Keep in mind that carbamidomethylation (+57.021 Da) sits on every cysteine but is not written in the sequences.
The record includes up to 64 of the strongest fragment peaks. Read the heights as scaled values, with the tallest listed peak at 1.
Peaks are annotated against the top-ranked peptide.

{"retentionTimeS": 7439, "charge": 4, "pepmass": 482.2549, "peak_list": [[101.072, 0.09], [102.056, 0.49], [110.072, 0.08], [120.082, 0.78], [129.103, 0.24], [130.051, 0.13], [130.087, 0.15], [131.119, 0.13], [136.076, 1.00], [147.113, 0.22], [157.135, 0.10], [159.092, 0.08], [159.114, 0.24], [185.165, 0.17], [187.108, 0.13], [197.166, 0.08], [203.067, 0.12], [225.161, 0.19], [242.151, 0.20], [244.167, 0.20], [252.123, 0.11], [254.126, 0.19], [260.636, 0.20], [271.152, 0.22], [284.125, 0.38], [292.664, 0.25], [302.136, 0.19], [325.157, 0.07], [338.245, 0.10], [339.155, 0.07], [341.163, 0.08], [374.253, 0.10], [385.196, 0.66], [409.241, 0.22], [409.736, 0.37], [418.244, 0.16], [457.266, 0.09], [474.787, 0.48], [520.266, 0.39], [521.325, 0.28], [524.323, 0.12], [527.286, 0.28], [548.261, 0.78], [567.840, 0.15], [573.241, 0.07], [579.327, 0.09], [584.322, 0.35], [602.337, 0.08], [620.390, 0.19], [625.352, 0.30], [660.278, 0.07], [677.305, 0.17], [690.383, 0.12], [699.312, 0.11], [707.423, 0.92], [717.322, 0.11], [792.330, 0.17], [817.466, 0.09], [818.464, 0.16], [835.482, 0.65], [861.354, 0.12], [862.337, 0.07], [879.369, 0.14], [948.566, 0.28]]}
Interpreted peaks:
- y1 +K, 147.113
- y3 +RA, 374.253
- y4 +F, 521.325
- y5 +V, 620.390
- y6 +S, 707.423
- y7 +Q, 835.482
- y7 2+, 418.244
- y8 +I, 948.566
- y8 2+, 474.787
- y9 2+ +V, 524.323
- y10 2+ +S, 567.840
- y11 2+ +D, 625.352
- b2 +NR, 271.152
- b3 +N, 385.196
- b4 +Y, 548.261
- b5 +E, 677.305
- b5 2+, 339.155
- b6 +D, 792.330
- b7 +S, 879.369
- y1-H2O, 129.103
- y1-NH3, 130.087
- y7-H2O, 817.466
- y7-H2O 2+, 409.241
- b2-NH3, 254.126
- b5-NH3, 660.278
- b7-H2O, 861.354
- b7-NH3, 862.337
- a4, 520.266
- internal-SV-CO, 159.114
- internal-SV, 187.108
- internal-DS, 203.067
- internal-IQ, 242.151
- internal-DSV-H2O, 284.125
- internal-DSV, 302.136
- immonium Q, 101.072
- immonium E, 102.056
- immonium F, 120.082
- immonium Y, 136.076
Top candidate: NRNYEDSVIQSVFRAK - 99%
Mods: none; Chemical formula: C83H132N26O27; Calculated mass: 1924.9755 Da; Mass error: +7.8 ppm; Explained intensity: 75%; Organism: Homo sapiens; Neutral mass: 1924.990 Da

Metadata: The sample was obtained from Homo sapiens. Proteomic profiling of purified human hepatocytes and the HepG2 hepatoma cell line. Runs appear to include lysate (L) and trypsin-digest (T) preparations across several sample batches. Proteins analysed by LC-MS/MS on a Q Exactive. Recorded for this sample: method: Q Exactive, LC-MS/MS. Proteins were subjected to digestion with trypsin. Peptide fragmentation: HCD.